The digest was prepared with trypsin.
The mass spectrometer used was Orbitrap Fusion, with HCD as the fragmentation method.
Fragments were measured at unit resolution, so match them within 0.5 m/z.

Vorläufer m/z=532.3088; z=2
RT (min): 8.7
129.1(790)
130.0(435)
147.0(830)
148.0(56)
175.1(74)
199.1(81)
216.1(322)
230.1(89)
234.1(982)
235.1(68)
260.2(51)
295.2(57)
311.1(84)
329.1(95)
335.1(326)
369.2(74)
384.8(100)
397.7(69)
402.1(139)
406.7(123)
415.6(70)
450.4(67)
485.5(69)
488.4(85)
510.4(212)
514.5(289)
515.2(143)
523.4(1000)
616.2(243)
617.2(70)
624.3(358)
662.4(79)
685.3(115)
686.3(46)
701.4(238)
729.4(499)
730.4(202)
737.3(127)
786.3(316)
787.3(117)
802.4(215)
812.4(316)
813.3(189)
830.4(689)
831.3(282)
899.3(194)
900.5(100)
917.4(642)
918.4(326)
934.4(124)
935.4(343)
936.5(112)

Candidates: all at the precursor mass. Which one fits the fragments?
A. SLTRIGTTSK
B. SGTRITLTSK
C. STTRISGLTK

Option B. Tally of matched b and y ions: 8 for A, 12 for B and 3 for C.

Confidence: 99%
Peak annotations: y1-H2O+ (129.1), y1+ (147.0), y2+ (234.1), y3+ (335.1), b4+ (402.1), b8++ (415.6), b5+ (515.2), precursor-H2O++ (523.4), b6+ (616.2), b6+ isotope (617.2), y6+ (662.4), b7+ (729.4), b7+ isotope (730.4), a8+ (802.4), b8-H2O+ (812.4), b8-H2O+ isotope (813.3), b8+ (830.4), b8+ isotope (831.3), b9-H2O+ (899.3), b9+ (917.4), b9+ isotope (918.4)